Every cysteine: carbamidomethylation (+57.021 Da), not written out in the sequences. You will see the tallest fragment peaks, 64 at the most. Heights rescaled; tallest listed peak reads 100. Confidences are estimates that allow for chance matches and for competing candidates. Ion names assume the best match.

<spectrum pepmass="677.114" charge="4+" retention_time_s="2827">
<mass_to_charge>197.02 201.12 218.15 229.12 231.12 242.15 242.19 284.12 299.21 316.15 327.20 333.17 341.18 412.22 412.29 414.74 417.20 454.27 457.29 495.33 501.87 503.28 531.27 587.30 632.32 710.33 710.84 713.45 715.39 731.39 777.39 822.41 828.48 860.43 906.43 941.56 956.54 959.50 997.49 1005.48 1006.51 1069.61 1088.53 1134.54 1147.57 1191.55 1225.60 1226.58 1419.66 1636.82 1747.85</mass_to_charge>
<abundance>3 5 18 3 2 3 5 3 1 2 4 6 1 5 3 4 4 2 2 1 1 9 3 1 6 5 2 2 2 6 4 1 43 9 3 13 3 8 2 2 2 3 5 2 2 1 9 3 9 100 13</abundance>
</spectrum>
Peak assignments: 1636.82: y15, 828.48: b8, 218.15: y2, 1747.85: y16-NH3, 941.56: b9, 860.43: y8, 1225.60: y11, 503.28: y5, 959.50: y9, 731.39: y7, 632.32: y6, 333.17: y3, 1088.53: y10, 201.12: y2-NH3, 242.19: b2, 412.22: internal PGEK, 417.20: internal TSLD, 414.74: b8++, 229.12: internal LD, 1069.61: b10, 412.29: b4, 242.15: internal LQ, 284.12: internal PGE, 316.15: y3-NH3, 713.45: b7, 1147.57: y21++, 299.21: b3, 495.33: b5-H2O
Putative IDs:
* LKGITSLDLQPGEKHEVEVEGLDAK: firm
Modified residues: none
Explained intensity: 83%
Bonds covered: 16 of 24
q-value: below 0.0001
Organism: Sordaria macrospora
Precursor neutral mass: 2704.427 Da
Residues whose order the peaks leave open: L1-K2, T5-L7, P11-K14, G21-L22, A24-K25

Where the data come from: This sample is of Sordaria macrospora origin. The enzyme used for digestion was trypsin.